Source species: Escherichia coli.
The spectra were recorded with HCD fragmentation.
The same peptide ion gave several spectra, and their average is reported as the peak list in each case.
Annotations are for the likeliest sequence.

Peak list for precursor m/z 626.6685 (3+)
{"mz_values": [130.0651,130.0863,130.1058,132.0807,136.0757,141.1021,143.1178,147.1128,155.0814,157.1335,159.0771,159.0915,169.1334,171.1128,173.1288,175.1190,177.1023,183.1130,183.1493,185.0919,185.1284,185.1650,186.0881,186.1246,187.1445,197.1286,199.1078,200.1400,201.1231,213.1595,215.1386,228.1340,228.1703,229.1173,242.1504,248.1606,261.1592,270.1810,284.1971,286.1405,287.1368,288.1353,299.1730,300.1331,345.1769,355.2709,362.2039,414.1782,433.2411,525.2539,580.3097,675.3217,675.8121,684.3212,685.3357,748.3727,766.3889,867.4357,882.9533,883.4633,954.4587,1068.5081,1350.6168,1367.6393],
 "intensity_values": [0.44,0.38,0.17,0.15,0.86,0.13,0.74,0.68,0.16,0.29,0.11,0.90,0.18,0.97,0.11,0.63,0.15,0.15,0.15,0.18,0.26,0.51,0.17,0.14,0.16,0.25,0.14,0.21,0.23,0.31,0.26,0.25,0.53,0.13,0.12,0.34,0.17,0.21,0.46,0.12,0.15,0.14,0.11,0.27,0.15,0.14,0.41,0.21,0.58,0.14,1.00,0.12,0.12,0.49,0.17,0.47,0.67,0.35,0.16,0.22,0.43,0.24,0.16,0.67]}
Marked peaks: y(1) +K 147.1128, y(2) +T 248.1606, y(3) +N 362.2039, y(4) +A 433.2411, y(5) +F 580.3097, y(6) +W 766.3889, y(7) +T 867.4357, y(9) +NS 1068.5081, y(11) +PW[Oxidation] 1367.6393, y(11)++ 684.3212, y(12)++ +K 748.3727, y(15)++ +GIV 882.9533, b(2) +LG 171.1128, b(3) +I 284.1971, y(1)-NH3 130.0863, y(3)-NH3 345.1769, y(11)-NH3 1350.6168, y(11)-H2O++ 675.3217, y(11)-NH3++ 675.8121, a(2) 143.1178, int IV-CO 185.1650, int AN 186.0881, int IV 213.1595, int VK 228.1703, int GIV 270.1810, int ANT 287.1368, int TW 288.1353, int PW[Oxidation] 300.1331, int PW[Oxidation]N 414.1782, W immonium 159.0915, y(15)++ isotope 883.4633
Proposed peptide: LGIVKPW[Oxidation]NSTWFANTK
Assignment confidence: strong, 90%
Other candidates: LGIVKP[Oxidation]WNSTWFANTK (very weak, 10%)
Localization is not certain.
Modified residues: oxidation on W7
Monoisotopic mass: 1876.9836 Da
Cleavages seen: 13 of 15
Organism: Escherichia coli